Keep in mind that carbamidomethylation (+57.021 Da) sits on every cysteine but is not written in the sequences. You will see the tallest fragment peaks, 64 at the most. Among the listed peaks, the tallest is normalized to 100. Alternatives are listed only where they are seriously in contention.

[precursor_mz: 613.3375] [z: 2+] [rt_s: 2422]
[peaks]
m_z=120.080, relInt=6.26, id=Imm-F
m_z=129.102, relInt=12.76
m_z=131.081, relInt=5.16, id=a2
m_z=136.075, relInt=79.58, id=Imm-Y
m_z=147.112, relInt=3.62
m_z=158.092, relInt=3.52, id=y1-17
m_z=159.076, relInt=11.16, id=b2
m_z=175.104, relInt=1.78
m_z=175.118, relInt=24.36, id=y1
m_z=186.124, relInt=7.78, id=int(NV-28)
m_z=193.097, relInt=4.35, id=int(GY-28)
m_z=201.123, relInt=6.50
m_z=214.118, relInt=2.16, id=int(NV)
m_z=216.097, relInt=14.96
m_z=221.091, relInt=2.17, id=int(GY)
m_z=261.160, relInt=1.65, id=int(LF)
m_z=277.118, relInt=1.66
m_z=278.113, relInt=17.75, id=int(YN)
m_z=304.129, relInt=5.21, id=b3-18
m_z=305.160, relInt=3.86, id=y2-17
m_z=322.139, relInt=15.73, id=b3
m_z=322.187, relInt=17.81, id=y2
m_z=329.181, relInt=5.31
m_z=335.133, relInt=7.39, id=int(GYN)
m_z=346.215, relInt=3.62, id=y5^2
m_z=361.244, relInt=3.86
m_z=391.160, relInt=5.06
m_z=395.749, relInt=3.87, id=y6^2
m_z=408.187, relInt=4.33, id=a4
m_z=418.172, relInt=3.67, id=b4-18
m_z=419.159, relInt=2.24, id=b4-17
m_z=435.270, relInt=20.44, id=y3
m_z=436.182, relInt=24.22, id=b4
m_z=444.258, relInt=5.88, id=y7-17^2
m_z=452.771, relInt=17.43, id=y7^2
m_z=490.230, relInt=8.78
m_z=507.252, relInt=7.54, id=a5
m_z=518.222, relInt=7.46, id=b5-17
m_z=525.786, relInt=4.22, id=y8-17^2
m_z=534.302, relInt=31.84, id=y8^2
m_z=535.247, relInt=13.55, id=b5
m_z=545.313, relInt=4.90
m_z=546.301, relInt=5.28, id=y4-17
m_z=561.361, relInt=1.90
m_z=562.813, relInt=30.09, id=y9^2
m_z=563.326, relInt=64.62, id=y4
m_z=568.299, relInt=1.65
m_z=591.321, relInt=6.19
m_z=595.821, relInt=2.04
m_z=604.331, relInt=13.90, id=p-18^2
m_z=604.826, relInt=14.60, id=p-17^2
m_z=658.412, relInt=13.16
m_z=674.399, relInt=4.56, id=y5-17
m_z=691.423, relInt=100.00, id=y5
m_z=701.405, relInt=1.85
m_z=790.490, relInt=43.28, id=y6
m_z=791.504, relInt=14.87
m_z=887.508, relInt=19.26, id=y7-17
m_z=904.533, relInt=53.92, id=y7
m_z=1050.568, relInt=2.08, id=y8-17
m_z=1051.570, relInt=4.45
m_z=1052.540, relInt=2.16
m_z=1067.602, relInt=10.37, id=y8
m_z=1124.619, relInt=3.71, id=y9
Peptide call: TGYNVKQLFR
Confidence: very high
PTMs: none
Chemical formula: C56H88N16O15
Theoretical neutral mass: 1224.6615 Da
Precursor mass error: -0.9 ppm
Matched intensity: 86%
Backbone bonds with an ion: 9 of 9
Protein: Ras-related protein Rab-6B (RAB6B, Q9NRW1)
Measured neutral mass: 1224.660 Da
Stretches of unproven order: none

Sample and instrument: Species sampled: Homo sapiens. Proteolysis was carried out with trypsin. MS2 fragmentation method: HCD.